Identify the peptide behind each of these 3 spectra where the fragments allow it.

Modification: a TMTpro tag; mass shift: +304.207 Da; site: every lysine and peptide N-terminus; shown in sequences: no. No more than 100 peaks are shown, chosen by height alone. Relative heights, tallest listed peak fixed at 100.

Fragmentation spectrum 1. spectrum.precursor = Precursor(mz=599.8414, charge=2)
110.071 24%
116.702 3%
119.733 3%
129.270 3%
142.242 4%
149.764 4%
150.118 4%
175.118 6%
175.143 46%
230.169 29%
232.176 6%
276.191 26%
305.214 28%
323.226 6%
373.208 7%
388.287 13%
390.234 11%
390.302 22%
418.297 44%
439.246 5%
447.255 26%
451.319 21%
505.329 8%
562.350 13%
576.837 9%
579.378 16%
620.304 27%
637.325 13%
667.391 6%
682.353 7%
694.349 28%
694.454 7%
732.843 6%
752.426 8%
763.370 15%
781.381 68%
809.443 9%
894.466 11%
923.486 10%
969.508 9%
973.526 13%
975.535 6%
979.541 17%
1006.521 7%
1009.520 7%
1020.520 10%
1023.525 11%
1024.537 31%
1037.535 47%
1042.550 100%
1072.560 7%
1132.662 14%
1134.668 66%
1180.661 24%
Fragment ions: no ion series assigned
Suggested sequence: unassigned

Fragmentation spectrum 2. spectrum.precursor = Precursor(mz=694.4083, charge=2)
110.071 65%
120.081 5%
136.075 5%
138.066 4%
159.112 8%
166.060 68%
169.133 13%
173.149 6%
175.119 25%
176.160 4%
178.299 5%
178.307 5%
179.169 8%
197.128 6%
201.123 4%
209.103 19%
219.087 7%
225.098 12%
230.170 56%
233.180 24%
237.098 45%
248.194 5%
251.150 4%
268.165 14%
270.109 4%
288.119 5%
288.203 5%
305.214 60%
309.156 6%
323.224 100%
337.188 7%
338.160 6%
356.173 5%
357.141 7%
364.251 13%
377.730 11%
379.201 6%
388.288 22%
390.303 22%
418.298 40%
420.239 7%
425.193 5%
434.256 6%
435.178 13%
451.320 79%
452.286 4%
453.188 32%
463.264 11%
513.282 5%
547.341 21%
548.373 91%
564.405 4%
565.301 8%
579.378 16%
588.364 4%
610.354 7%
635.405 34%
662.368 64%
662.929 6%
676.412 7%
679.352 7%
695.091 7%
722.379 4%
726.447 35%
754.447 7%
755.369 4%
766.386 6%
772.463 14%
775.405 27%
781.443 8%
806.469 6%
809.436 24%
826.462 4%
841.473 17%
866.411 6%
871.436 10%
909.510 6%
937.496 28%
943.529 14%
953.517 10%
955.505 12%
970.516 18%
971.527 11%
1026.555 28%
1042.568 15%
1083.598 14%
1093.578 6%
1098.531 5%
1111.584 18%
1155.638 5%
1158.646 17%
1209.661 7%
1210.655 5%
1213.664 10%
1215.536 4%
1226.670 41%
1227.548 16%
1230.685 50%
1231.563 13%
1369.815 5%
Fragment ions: no ion series assigned
Suggested sequence: no reliable match

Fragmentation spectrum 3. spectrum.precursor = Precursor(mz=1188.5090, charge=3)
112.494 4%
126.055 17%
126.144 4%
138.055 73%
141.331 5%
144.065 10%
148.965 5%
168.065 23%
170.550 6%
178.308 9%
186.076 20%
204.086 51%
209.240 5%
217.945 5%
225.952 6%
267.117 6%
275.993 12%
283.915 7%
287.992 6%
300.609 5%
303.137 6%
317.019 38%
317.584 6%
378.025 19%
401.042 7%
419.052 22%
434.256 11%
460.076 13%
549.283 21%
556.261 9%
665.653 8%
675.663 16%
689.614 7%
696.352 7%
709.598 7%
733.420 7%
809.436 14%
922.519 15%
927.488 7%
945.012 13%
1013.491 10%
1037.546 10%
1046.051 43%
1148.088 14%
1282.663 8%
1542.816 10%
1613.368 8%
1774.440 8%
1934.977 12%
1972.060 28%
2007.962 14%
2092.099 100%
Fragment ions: no ion series assigned
Suggested sequence: no confident match

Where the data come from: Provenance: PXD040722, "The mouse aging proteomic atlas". The sample originates from Mus musculus. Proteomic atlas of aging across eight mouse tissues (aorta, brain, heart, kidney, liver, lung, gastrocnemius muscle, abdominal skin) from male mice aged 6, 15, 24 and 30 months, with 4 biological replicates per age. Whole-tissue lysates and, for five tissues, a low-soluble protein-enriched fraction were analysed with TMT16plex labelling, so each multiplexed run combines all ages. Digest: trypsin. Spectrometer: Orbitrap Fusion Lumos.